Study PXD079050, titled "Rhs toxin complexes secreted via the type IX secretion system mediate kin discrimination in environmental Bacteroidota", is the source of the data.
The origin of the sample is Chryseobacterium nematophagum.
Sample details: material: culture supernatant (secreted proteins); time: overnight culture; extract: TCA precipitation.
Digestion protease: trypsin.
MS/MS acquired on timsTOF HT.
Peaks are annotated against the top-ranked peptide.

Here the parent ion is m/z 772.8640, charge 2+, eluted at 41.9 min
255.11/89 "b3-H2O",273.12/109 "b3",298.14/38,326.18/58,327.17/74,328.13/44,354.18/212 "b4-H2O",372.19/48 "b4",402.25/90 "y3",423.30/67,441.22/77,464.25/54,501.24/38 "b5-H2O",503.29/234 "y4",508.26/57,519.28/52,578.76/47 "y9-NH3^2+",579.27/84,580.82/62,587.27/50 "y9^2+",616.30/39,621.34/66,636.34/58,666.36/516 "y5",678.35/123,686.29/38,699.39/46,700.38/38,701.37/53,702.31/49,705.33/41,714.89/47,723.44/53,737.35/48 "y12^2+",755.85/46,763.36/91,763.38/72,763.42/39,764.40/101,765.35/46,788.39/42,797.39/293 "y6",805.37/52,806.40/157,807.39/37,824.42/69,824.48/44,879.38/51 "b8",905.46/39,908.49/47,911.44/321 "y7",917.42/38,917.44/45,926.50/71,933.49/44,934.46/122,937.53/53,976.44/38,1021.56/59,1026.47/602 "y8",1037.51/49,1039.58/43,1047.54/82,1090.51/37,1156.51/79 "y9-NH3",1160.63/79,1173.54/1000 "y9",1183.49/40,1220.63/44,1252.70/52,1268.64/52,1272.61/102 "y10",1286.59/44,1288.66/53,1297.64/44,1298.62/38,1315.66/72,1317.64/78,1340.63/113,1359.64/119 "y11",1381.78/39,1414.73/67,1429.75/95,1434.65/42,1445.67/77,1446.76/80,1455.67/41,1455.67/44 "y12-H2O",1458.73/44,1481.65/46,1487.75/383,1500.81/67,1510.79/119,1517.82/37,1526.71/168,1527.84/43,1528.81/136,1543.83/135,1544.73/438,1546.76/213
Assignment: ANSVFDNMYTLNR
Reliability: very high, 99%
Elemental formula: C66H101N19O22S
Mass error: +2.9 ppm
Matched intensity: 41%
Bonds covered: 10 of 12
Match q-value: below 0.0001
Taxon: Chryseobacterium nematophagum
Measured neutral mass: 1543.713 Da